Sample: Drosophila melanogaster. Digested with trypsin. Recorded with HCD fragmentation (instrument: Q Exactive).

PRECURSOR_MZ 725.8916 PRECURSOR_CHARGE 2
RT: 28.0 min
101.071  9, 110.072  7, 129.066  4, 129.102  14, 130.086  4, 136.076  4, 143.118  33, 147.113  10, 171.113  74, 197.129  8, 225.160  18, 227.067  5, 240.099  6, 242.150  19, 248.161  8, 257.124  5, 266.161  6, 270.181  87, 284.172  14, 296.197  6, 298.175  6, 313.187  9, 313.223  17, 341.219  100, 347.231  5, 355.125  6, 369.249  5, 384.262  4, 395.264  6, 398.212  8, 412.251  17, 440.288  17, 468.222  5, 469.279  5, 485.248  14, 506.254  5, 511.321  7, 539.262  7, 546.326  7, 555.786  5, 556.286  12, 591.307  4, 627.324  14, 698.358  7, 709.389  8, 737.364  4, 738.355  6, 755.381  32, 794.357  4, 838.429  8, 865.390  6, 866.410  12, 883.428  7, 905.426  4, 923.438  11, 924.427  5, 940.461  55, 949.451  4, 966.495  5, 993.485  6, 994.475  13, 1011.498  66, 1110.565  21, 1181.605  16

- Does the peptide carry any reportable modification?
  None.

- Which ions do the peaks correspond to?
  Q immonium at 101.071, H immonium at 110.072, internal AG at 129.066, y1-H2O at 129.102, y1-NH3 at 130.086, a2 at 143.118, y1 at 147.113, b2 at 171.113, internal AVA at 242.150, internal AGQ at 257.124, y2-H2O at 266.161, b3 at 270.181, y2 at 284.172, a4 at 313.223, b4 at 341.219, internal VVAV at 369.249, y3 at 398.212, b5 at 440.288, y4-NH3 at 468.222, y4 at 485.248, y11++ at 506.254, b6 at 511.321, y5-NH3 at 539.262, y12++ at 555.786, y5 at 556.286, y13++ at 591.307, y6 at 627.324, y7 at 698.358, y8-H2O at 737.364, y8-NH3 at 738.355, y8 at 755.381, y9-NH3 at 866.410, y10-NH3 at 923.438, y10 at 940.461, y11-H2O at 993.485, y11-NH3 at 994.475, y11 at 1011.498, y12 at 1110.565, y13 at 1181.605

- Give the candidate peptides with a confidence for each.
  #1 AVVAVAGQGAAASNHK (0.99)

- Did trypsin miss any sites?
  There are none.

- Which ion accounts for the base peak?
  m/z 341.219 represents b4, namely the first 4 residues (AVVA), charge 1+.

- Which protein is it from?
  AT02348p (UQCR-C2, Q9VV75), residues 256 to 271.